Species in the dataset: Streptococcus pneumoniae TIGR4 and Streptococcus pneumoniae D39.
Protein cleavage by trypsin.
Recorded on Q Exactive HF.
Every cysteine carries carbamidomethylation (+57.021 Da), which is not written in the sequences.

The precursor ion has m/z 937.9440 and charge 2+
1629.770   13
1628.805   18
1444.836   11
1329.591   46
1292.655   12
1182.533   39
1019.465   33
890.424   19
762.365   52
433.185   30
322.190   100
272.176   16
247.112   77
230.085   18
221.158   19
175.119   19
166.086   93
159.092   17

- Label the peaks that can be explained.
  y1 175.12
y2 322.19
y6 762.37
y7 890.42
y8 1019.47
y9 1182.53
y10 1329.59
y12 1628.81
b2 247.11
b3 433.19
W immonium 159.09

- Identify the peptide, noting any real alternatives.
  1. VM[Oxidation]WLFYEQPEVDFR (99%)